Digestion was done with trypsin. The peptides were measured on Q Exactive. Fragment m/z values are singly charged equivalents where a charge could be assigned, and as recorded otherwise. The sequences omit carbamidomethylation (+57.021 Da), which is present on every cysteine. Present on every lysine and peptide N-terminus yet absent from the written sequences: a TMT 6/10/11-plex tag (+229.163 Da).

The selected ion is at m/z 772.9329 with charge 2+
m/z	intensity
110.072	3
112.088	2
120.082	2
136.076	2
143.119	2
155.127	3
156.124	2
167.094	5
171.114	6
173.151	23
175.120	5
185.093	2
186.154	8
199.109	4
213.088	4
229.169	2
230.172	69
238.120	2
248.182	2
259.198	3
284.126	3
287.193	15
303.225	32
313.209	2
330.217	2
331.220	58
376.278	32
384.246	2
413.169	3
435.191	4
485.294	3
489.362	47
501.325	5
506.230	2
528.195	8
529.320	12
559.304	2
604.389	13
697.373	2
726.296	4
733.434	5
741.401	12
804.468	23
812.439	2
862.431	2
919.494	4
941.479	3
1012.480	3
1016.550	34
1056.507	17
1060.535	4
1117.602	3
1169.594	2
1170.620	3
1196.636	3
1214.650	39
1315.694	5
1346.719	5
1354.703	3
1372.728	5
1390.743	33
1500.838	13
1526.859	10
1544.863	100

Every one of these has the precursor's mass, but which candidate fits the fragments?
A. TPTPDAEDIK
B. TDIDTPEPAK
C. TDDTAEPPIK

Choice A, TPTPDAEDIK. b and y ions matched: 17 for A, 4 for B and 6 for C.

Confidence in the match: 99%
Matched peaks: 376.278: y1, 489.362: y2, 604.389: y3, 733.434: y4, 804.468: y5, 919.494: y6, 1016.550: y7, 1117.602: y8, 559.304: y8(2+), 1214.650: y9, 331.220: b1, 529.320: b3, 741.401: b5, 812.439: b6, 941.479: b7, 1056.507: b8, 1169.594: b9, 1196.636: y9-H2O, 303.225: a1, 501.325: a3, 1544.863: p, 171.114: int PT-CO, 185.093: int PD-CO, 199.109: int PT, 213.088: int PD, 284.126: int PDA, 413.169: int PDAE, 528.195: int PDAED, 230.172: whole tag